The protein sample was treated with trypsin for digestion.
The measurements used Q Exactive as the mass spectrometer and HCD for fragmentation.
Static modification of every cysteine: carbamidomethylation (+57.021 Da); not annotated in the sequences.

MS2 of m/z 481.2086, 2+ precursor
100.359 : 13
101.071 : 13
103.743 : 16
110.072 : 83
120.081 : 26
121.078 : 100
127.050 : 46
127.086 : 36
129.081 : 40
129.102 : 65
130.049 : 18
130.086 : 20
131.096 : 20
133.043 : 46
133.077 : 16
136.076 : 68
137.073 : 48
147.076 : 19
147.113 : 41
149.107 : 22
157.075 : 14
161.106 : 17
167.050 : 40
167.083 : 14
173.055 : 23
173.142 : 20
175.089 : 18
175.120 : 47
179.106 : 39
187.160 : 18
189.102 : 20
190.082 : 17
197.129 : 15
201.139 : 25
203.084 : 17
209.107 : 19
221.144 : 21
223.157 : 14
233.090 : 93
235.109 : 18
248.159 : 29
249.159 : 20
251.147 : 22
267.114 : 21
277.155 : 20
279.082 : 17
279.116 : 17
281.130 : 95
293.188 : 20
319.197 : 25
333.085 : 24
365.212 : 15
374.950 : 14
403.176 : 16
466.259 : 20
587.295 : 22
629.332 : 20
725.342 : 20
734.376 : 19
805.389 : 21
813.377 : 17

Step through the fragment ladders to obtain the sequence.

Precursor (2+) at m/z 481.2086: neutral mass 960.403 Da.

y series, C-terminal residue first, counted from water plus a proton (19.018):
y1 147.113: +128.095 = K
y2 248.159: +101.046 = T
y3 319.197: +71.038 = A
y4 466.259: +147.062 = F
y5 629.332: +163.073 = Y
Last y -> MH+ (whole peptide): 332.08 = a gap, not read here

b series | from N-terminus | start H+ (1.007):
b2 173.055: +172.048 = possibly D + G
b3 333.085: +160.030 = C(+57.02)

Sequence with mass gaps: (172.048 Da)CYFATK.

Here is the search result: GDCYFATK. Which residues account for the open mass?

GD weighs 172.048, for the gap of 172.048.
Calculated mass 960.401 Da; observed 960.403 Da.

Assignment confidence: confident
Labelled peaks:
* 147.11 = y1
* 248.16 = y2
* 319.20 = y3
* 466.26 = y4
* 629.33 = y5
* 173.06 = b2
* 333.09 = b3
* 129.10 = y1-H2O
* 130.09 = y1-NH3
* 120.08 = Imm-F
* 133.04 = Imm-C(cam)
* 136.08 = Imm-Y